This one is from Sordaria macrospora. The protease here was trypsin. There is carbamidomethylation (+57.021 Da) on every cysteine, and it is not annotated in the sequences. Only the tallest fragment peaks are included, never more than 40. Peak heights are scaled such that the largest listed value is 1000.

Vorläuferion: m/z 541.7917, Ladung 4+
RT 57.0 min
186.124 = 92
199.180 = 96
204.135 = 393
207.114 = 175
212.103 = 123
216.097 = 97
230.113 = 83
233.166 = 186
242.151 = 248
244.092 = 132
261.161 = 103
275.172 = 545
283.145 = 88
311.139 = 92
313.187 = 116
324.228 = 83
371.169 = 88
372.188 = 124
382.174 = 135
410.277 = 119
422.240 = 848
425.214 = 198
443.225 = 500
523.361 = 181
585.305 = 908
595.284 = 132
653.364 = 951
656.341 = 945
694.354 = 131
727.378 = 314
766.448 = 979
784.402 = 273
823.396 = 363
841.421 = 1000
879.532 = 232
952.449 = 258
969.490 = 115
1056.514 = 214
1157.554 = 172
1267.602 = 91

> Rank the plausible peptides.
DQKAPIILQTSQGGAAYFAGK
Confidence: 99%
Runners-up: none

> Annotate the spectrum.
y2+ 204.14
y3+ 275.17
y4+ 422.24
y5+ 585.31
y6+ 656.34
y7+ 727.38
y8+ 784.40
y9+ 841.42
y11+ 1056.51
y12+ 1157.55
b2+ 244.09
b3+ 372.19
b4+ 443.23
b6+ 653.36
b7+ 766.45
b8+ 879.53
y2-H2O+ 186.12
y10-NH3+ 952.45
y13-H2O+ 1267.60
b4-H2O+ 425.21
a2+ 216.10
int(QT-H2O) 212.10
int(QT) 230.11
int(LQ) 242.15
int(YF-CO) 283.15
int(YF) 311.14
int(PII) 324.23
int(AYF) 382.17
int(KAPI) 410.28

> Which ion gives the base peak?
Peak at m/z 841.421, assigned y9+: the last 9 residues (GGAAYFAGK), charge 1+.

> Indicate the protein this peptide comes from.
Fructose-bisphosphate aldolase (SMACR_08213, A0A8S8ZDL3), residues 53 to 73.